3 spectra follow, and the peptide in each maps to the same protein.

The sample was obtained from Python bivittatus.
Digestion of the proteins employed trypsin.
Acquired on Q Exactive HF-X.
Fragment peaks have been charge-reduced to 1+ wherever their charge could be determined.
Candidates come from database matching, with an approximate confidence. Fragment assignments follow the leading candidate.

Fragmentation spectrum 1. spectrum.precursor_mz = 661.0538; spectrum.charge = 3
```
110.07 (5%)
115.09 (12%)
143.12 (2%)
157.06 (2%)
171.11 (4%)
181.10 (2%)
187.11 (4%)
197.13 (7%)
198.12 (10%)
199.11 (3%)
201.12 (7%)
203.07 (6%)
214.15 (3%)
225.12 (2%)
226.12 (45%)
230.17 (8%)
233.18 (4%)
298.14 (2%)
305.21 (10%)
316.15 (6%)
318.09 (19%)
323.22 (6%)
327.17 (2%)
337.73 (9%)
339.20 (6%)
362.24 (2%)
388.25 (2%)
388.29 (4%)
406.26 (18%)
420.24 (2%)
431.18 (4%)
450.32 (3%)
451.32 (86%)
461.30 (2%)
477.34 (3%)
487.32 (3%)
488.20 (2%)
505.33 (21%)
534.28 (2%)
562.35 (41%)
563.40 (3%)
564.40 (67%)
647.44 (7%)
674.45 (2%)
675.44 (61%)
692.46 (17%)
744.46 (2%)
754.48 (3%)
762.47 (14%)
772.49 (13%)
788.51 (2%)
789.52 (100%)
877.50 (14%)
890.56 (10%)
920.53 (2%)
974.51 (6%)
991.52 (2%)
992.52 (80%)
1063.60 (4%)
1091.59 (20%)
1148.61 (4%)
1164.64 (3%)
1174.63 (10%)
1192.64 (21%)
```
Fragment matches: 451.32 (y1); 564.40 (y2); 692.46 (y3); 789.52 (y4); 890.56 (y5); 406.26 (b1); 505.33 (b2); 562.35 (b3); 675.44 (b4); 762.47 (b5); 877.50 (b6); 992.52 (b7); 1091.59 (b8); 1192.64 (b9); 674.45 (y3-H2O); 772.49 (y4-NH3); 487.32 (b2-H2O); 744.46 (b5-H2O); 974.51 (b7-H2O); 1174.63 (b9-H2O); 477.34 (a2); 647.44 (a4); 1063.60 (a8); 1164.64 (a9); 143.12 (internal GL-CO); 171.11 (internal GL); 181.10 (internal TP-H2O); 198.12 (internal PQ-CO); 199.11 (internal TP); 201.12 (internal LS); 203.07 (internal SD); 226.12 (internal PQ); 298.14 (internal LSD-H2O); 316.15 (internal LSD); 318.09 (internal SDD); 327.17 (internal TPQ); 339.20 (internal PQI); 431.18 (internal LSDD); 305.21 (whole tag)
Sequence: (+304.21)-TVGLSDDVTPQIK(+304.21)
How sure: high

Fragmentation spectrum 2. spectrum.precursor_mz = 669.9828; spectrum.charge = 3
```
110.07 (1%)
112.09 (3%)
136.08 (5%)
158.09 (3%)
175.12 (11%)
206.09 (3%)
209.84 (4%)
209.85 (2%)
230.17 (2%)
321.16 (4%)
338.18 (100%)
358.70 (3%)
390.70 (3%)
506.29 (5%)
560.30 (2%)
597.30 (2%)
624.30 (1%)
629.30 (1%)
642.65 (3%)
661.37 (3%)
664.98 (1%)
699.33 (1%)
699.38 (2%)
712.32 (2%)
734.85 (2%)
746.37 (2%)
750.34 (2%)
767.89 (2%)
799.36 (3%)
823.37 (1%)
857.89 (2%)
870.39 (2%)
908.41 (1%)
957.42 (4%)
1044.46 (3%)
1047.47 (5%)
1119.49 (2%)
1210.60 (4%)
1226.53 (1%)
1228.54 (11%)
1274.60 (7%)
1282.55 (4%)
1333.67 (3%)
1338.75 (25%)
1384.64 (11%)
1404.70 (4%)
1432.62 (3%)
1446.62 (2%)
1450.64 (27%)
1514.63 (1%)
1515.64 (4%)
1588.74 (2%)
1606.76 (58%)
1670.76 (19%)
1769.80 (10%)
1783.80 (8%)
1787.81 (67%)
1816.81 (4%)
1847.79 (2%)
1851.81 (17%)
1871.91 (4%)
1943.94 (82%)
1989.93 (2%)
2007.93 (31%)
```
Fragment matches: 175.12 (y1); 338.18 (y2); 712.32 (y6); 799.36 (y7); 870.39 (y8); 957.42 (y9); 1044.46 (y10); 1228.54 (y12); 1384.64 (y13); 750.34 (y14^2); 624.30 (b3); 390.70 (b4^2); 699.33 (b11^2); 734.85 (b12^2); 1670.76 (b14); 158.09 (y1-NH3); 321.16 (y2-NH3); 560.30 (b3-CH4SO); 1333.67 (b11-CH4SO); 1404.70 (b12-CH4SO); 1606.76 (b14-CH4SO); 1816.81 (b15-NH3); 908.41 (b15-H2O^2); 2007.93 (precursor); 112.09 (R-NH3 immonium); 136.08 (Y immonium)
Sequence: (+304.21)-GM(+15.99)DRPSSSASTASDYR
How sure: high

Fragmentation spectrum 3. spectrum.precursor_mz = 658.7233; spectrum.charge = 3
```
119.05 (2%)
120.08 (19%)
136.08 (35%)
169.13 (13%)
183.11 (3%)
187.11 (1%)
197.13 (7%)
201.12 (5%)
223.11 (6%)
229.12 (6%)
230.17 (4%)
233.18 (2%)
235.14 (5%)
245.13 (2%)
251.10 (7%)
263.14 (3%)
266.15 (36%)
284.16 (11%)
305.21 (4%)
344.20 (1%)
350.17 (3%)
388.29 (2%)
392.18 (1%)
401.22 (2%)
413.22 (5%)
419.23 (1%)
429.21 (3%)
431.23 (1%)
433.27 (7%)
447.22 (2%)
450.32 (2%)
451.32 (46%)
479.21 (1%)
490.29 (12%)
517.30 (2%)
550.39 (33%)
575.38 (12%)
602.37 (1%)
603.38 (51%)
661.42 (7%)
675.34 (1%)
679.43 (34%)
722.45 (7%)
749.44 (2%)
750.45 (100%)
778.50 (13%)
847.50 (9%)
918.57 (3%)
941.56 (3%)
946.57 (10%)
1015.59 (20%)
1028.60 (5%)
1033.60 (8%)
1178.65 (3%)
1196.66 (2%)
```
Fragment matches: 451.32 (y1); 550.39 (y2); 679.43 (y3); 778.50 (y4); 941.56 (y5); 1028.60 (y6); 433.27 (b1); 490.29 (b2); 603.38 (b3); 750.45 (b4); 847.50 (b5); 946.57 (b6); 1033.60 (b7); 1196.66 (b8); 661.42 (y3-H2O); 1015.59 (b7-H2O); 1178.65 (b8-H2O); 575.38 (a3); 722.45 (a4); 918.57 (a6); 169.13 (internal PV-CO); 187.11 (internal VS); 197.13 (internal PV); 201.12 (internal VE-CO); 223.11 (internal SY-CO); 229.12 (internal VE); 235.14 (internal YV-CO); 245.13 (internal FP); 251.10 (internal SY); 263.14 (internal YV); 266.15 (internal PVS-H2O); 284.16 (internal PVS); 344.20 (internal FPV); 350.17 (internal VSY); 392.18 (internal YVE); 431.23 (internal FPVS); 447.22 (internal PVSY); 479.21 (internal SYVE); 675.34 (internal PVSYVE); 120.08 (F immonium); 136.08 (Y immonium); 305.21 (whole tag)
Sequence: (+304.21)-QGIFPVSYVEVK(+304.21)
How sure: high

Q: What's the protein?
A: Sorbin and SH3 domain-containing protein 2 isoform X1 (SORBS2, A0A9F5MUI1).

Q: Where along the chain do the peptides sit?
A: GMDRPSSSASTASDYR (600-615), QGIFPVSYVEVK (820-831), TVGLSDDVTPQIK (941-953).

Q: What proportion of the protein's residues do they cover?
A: 41/1261 residues (3%).